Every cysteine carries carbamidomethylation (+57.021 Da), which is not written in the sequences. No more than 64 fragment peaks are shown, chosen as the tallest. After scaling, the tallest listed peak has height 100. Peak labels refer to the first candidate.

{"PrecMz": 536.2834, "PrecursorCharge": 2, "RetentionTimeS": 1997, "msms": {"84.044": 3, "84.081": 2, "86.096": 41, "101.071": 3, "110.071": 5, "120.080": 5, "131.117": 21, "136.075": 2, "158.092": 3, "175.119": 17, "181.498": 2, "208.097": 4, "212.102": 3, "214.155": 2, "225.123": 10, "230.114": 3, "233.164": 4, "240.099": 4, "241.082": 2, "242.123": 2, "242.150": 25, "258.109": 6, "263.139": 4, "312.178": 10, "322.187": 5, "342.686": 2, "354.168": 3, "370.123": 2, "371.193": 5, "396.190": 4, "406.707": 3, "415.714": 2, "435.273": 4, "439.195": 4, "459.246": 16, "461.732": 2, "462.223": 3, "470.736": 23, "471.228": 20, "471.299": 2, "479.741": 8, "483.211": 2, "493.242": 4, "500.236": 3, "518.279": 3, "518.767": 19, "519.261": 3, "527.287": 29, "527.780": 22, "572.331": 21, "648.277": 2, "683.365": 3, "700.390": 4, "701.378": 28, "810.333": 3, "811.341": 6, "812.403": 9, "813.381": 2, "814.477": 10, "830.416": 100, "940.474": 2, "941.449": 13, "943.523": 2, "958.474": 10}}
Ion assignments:
* 175.12 = y1 +R
* 312.18 = y2 +H
* 459.25 = y3 +F
* 572.33 = y4 +L
* 701.38 = y5 +E
* 830.42 = y6 +E
* 415.71 = y6++
* 958.47 = y7 +Q
* 479.74 = y7++
* 242.15 = b2 +LQ
* 371.19 = b3 +E
* 500.24 = b4 +E
* 158.09 = y1-NH3
* 683.37 = y5-H2O
* 812.40 = y6-H2O
* 813.38 = y6-NH3
* 406.71 = y6-H2O++
* 941.45 = y7-NH3
* 470.74 = y7-H2O++
* 471.23 = y7-NH3++
* 225.12 = b2-NH3
* 354.17 = b3-NH3
* 483.21 = b4-NH3
* 214.16 = a2
* 230.11 = int. QE-CO
* 240.10 = int. QE-H2O
* 258.11 = int. QE
* 84.04 = imm E-H2O
* 86.10 = imm L/I
* 101.07 = imm Q
* 110.07 = imm H
* 120.08 = imm F
Sequences that fit:
1. LQEELFHR | confident
Mods: none; Chemical formula: C48H74N14O14; Calculated mass: 1070.5509 Da; Bonds covered: 7 of 7

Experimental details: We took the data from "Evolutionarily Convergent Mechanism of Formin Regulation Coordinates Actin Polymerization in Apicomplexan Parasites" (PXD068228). The sample analysed here came from Toxoplasma gondii ME49. Sample conditions: strain: ME49; extract: in-gel tryptic digest. The enzyme used for digestion was trypsin. Note that the instrument was Orbitrap Eclipse.